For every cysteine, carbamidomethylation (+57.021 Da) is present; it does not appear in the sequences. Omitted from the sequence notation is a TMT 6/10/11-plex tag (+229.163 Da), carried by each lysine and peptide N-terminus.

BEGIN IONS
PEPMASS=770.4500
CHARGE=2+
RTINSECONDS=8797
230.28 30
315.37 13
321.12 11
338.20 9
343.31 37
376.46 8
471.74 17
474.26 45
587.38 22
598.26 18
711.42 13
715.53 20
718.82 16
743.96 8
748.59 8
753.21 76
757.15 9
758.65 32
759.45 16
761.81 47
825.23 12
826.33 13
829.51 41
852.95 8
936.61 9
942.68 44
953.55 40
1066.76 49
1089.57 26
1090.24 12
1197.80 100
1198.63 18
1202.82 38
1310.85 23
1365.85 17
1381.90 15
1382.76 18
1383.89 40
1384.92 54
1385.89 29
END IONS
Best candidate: IMLQNLFLYR
P(correct): 0.99
Mods: only the fixed ones
Elemental formula: C70[13C]4H119N16[15N]O16S
Theoretical neutral mass: 1538.8846 Da
Precursor error: +0.6 ppm
Intensity explained: 59%
Bond coverage: 9 of 9
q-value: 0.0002
Taxon: Paratrimastix pyriformis
Precursor neutral mass: 1538.885 Da
Residues whose order the peaks leave open: none
Marked peaks:
a1: 315.37
y2-NH3: 321.12
y2: 338.20
b1: 343.31
b2: 474.26
b3: 587.38
y4: 598.26
y5: 711.42
b4: 715.53
precursor-H2O²⁺: 761.81
y6: 825.23
b5: 829.51
y7-NH3: 936.61
b6: 942.68
y7: 953.55
y8: 1066.76
b7: 1089.57
y9: 1197.80
y9 13C: 1198.63
b8: 1202.82
b9: 1365.85

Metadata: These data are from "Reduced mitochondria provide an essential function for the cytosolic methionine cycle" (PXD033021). The analysed material came from Paratrimastix pyriformis. Conditions of this sample: material: cells; tmt channels: differential centrifugation subcellular fractions (LOPIT). Proteins were proteolysed with trypsin. The instrument was Orbitrap Fusion, and the fragmentation method was CID. Expect fragment mass errors of up to 0.5 m/z.